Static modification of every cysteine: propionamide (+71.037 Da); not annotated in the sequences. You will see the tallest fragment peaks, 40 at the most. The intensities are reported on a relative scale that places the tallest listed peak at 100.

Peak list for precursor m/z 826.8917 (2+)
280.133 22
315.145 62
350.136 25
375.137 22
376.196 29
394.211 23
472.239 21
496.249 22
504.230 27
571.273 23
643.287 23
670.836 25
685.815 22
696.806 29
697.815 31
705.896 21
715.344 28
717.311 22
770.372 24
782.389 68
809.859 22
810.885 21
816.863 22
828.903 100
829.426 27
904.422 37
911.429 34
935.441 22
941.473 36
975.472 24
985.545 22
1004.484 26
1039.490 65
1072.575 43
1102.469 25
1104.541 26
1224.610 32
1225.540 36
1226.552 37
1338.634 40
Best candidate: WQIGEQEFEALM(+15.99)R
Reliability: 0.90
Mods: oxidation on M12; Calculated mass: 1651.7664 Da; Precursor error: +1.5 ppm; Explained intensity: 27%; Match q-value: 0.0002; Organism: Homo sapiens; Measured neutral mass: 1651.769 Da; Order not shown by the fragments: W1-Q2, G4-E5, F8-R13
Peak assignments: b2 at 315.145, y6 at 782.389, y7 at 911.429, y8 at 1039.490, y10 at 1225.540, y10 isotope at 1226.552, y11 at 1338.634

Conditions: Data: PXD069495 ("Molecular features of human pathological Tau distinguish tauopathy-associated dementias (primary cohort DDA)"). This sample is of Homo sapiens origin. Conditions of this sample: material: cerebral cortex; clinical group: Alzheimer disease; extract: sarkosyl-insoluble fraction. Protein digestion was performed with trypsin. What were the spectra measured on? timsTOF Pro.